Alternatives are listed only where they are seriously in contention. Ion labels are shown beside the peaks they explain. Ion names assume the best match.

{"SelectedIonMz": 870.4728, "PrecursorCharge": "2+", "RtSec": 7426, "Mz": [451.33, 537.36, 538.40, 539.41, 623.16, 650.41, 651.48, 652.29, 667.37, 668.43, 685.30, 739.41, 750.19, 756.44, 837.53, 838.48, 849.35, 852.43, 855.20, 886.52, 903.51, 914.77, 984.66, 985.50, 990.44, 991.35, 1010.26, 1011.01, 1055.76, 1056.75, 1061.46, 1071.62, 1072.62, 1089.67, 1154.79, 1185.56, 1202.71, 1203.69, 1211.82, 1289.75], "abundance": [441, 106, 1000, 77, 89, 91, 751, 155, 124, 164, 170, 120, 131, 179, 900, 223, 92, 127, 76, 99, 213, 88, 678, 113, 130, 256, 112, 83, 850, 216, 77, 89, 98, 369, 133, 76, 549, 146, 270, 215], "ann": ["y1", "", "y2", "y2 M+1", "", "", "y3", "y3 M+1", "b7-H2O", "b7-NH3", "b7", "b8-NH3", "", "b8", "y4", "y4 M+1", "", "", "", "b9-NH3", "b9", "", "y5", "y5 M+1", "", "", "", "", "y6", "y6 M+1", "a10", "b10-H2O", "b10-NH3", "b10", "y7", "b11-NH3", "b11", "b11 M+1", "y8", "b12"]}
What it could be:
- NGEDLGVAFWISK(tmtpro) (confidence 99%)
Monoisotopic mass: 1738.9215 Da
Cleavages seen: 8 of 12
Protein: Heterogeneous nuclear ribonucleoprotein U-like protein 2 (HNRNPUL2, Q1KMD3)
Organism: Homo sapiens

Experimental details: The biological source of the sample is Homo sapiens. Human cancer cells treated with alkynylated stereoprobes; labelled proteins enriched and analysed by multiplexed chemoproteomic LC-MS/MS on Orbitrap Fusion/Eclipse. Sample details: strain: Ramos; material: cells. Cleaved with trypsin. Fragmentation mode: CID. Low-resolution MS/MS; allow 0.5 m/z on fragment masses.